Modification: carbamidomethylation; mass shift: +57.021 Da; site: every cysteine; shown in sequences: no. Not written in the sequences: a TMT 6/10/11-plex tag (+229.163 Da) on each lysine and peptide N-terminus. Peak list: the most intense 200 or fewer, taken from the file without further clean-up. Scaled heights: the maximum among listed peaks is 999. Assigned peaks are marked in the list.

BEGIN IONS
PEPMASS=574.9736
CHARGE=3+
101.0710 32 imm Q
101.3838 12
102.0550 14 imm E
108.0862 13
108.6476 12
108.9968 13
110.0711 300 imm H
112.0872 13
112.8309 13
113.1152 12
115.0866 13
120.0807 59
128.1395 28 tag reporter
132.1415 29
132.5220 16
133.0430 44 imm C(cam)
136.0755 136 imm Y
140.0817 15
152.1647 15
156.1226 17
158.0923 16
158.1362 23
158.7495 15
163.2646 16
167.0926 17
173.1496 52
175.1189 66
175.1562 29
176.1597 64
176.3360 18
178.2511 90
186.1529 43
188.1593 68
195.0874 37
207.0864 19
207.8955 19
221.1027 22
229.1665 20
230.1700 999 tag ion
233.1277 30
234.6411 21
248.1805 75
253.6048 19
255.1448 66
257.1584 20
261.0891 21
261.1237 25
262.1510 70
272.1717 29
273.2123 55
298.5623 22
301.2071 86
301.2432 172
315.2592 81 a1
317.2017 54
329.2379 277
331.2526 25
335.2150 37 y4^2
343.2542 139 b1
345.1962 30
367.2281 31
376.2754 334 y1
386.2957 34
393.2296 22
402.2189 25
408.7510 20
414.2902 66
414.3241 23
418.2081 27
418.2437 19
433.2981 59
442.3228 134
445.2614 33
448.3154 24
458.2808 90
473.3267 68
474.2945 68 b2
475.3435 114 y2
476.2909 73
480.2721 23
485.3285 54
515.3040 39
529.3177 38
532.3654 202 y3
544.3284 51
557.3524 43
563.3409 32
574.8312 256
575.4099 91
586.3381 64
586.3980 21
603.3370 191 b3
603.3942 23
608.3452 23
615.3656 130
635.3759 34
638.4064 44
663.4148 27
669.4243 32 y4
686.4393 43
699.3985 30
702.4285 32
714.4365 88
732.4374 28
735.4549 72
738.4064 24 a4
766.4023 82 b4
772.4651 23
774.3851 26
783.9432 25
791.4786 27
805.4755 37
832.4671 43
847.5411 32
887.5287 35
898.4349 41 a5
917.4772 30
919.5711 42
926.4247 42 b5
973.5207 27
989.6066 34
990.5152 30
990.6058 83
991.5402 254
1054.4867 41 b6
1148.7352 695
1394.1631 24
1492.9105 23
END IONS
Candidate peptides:
1. LMEYCQHGVK (very strong, 99%)
Modified residues: only the fixed ones
Elemental formula: C70[13C]8H125N17[15N]2O20S2
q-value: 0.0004

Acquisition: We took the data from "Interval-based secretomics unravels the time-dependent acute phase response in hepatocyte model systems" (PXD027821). Sampled organism(s): Homo sapiens. Sample conditions: material: secretome (cell culture supernatant). Proteins were proteolysed with trypsin. Note that the instrument was Q Exactive.